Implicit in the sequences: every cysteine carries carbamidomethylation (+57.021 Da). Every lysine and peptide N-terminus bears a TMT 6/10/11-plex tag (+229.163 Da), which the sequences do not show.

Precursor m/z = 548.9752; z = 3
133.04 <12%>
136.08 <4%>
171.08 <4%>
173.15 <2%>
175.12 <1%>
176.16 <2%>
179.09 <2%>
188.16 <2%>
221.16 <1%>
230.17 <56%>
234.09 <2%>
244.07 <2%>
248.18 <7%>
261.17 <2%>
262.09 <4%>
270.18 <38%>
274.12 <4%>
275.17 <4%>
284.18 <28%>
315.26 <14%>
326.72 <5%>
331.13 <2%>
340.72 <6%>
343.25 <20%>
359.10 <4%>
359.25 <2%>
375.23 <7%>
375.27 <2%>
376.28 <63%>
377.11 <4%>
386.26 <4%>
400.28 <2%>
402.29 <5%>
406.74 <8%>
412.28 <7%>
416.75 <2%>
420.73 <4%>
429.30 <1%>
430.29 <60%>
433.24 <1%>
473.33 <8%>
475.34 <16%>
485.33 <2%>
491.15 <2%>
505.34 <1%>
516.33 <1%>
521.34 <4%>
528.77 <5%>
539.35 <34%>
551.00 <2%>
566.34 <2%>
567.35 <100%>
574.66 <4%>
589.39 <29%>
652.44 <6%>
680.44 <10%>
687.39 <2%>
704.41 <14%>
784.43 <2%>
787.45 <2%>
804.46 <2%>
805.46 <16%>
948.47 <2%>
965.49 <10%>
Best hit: ISHICTDNVK
Chance of being right: 99%
Modified residues: only the fixed ones; Formula: C65[13C]8H123N17[15N]2O21S; Explained intensity: 81%; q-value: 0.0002; Precursor neutral mass: 1643.904 Da; Order taken from the database: none
Assigned peaks:
- y1 +K, 376.28
- y2 +V, 475.34
- y3 +N, 589.39
- y4 +D, 704.41
- y5 +T, 805.46
- y6 +C, 965.49
- b1 +I, 343.25
- b2 +S, 430.29
- b3 +H, 567.35
- b3^2, 284.18
- b4 +I, 680.44
- b4^2, 340.72
- b5^2 +C, 420.73
- b7^2 +TD, 528.77
- y1-17, 359.25
- y4-17, 687.39
- y5-18, 787.45
- y6-17, 948.47
- b2-18, 412.28
- b3-18^2, 275.17
- a1, 315.26
- a2, 402.29
- a3, 539.35
- a4, 652.44
- int. CT-28, 234.09
- int. CT-18, 244.07
- int. CT, 262.09
- int. IC, 274.12
- int. TDN, 331.13
- int. CTD-18, 359.10
- int. CTD, 377.11
- int. CTDN, 491.15
- immonium C(cam), 133.04
- tag ion, 230.17

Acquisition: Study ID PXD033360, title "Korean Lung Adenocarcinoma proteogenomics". Source species: Homo sapiens. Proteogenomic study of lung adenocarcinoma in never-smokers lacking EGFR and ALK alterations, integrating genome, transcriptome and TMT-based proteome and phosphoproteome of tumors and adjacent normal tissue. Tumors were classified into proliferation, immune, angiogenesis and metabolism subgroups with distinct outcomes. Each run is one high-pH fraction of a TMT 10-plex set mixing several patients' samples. The sample: material: lung tissue; clinical group: never-smoker lung adenocarcinoma without EGFR or ALK alteration; extract: tryptic peptides, high-pH reversed-phase fraction, global proteome; fraction: 4. Cleaved with trypsin. The instrument was Q Exactive, and the fragmentation method was HCD.